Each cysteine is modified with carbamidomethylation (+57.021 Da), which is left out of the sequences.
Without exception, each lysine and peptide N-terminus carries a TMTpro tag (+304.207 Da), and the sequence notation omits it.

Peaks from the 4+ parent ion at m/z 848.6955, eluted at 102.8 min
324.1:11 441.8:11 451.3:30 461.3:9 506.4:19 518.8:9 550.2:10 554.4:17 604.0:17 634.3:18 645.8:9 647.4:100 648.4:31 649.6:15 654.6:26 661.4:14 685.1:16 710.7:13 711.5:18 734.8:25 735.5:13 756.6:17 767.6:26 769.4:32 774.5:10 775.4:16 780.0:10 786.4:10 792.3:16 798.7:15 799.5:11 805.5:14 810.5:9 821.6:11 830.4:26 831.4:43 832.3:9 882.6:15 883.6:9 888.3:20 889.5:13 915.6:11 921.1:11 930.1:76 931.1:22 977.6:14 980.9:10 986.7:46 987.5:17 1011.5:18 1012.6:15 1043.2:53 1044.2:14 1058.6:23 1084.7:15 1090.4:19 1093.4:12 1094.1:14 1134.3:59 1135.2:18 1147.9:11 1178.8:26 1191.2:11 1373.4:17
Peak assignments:
451.3 y1
518.8 y6++
554.4 y7++
604.0 y8++
647.4 y3
648.4 y3 isotope
654.6 y9++
767.6 y11++
769.4 b4
775.4 y4
882.6 b5
883.6 b5 isotope
888.3 y13++
889.5 y5
921.1 b13-H2O++
930.1 b13++
977.6 b14-H2O++
986.7 b14++
1011.5 b6
1012.6 b6 isotope
1043.2 b15++
1084.7 b16-H2O++
1090.4 y16++
1134.3 b17-H2O++
1147.9 y17++
1178.8 b18++
1191.2 y18++
Candidate: DTTFLESDCDEQLLITVAFNQPVK, probability 0.99
Chemical formula: C138[13C]14H241N31[15N]4O49S | Explained intensity: 57% | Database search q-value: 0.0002 | Protein: Thioredoxin-like protein 1 (TXNL1, O43396)

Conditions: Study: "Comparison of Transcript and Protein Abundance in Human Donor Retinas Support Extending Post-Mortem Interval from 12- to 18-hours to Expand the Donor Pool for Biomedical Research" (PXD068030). The sample is from Homo sapiens. Experimental condition: material: retina (macular punch inferior to fovea); mixed in multiplex: post-mortem interval 12 h and 18 h, 7 donors; fraction: high pH fraction 27% acetonitrile. Enzymatic digestion was performed using trypsin. Data were collected with CID fragmentation on Orbitrap Eclipse. Fragment m/z values are accurate only to about 0.5.